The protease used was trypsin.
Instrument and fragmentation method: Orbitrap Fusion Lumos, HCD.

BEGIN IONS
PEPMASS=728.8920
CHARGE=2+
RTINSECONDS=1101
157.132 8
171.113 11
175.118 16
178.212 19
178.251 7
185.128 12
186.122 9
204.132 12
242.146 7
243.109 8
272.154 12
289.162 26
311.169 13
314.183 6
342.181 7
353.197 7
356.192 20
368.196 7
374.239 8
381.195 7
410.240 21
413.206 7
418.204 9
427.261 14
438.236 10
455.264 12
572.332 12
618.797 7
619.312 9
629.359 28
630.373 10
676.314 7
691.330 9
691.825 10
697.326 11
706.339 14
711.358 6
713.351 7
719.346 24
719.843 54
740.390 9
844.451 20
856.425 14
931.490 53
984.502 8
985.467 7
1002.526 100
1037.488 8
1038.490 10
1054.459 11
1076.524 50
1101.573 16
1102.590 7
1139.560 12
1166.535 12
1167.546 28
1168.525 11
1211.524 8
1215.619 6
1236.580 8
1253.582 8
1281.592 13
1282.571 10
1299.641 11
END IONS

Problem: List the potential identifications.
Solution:
1. LGANVASSQGPTGLGK - high, 99%

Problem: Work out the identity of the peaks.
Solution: {"204.132": "y2", "374.239": "y4", "572.332": "y6", "629.359": "y7", "844.451": "y9", "931.490": "y10", "1002.526": "y11", "1101.573": "y12", "1215.619": "y13", "171.113": "b2", "242.146": "b3", "356.192": "b4", "455.264": "b5", "186.122": "y2-H2O", "740.390": "y8-NH3", "984.502": "y11-H2O", "438.236": "b5-NH3", "243.109": "int. GAN"}

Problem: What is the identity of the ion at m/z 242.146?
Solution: m/z 242.146 is b3: the first 3 residues (LGA), charge 1+.

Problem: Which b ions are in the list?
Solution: b2, b3, b4 and b5.